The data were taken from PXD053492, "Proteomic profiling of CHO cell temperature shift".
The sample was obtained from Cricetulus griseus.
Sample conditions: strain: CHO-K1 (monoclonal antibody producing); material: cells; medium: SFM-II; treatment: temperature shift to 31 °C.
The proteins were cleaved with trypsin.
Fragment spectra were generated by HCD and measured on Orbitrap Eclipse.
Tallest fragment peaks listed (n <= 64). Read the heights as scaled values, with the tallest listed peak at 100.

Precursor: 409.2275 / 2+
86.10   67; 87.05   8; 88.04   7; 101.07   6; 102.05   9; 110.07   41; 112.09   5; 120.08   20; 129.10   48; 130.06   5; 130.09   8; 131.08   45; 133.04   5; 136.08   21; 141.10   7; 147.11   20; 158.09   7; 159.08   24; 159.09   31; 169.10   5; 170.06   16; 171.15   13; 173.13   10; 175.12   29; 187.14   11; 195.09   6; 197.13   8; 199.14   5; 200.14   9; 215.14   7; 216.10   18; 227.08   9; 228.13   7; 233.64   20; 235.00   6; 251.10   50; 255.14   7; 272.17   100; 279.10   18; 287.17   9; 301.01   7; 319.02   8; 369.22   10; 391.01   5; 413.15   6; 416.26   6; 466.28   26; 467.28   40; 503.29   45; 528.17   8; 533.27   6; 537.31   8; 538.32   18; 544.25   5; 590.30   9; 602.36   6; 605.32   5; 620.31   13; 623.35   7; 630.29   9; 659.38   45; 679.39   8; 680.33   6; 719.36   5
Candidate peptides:
#1 SAGVSGLAR	very strong
Backbone bonds with an ion: 5 of 8
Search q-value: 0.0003
Protein's organism: Cricetulus griseus
Neutral mass: 816.440 Da
Order not shown by the fragments: S1-A2, G6-A8
Explained peaks: immonium L/I (86.10) | a2+ (131.08) | y5+ (503.29) | y7+ (659.38) | y1+ (175.12) | b2+ (159.08) | b3+ (216.10) | y1-NH3+ (158.09) | internal-AGV (228.13) | y4+ (416.26) | y6+ (602.36) | immonium R-NH3 (112.09)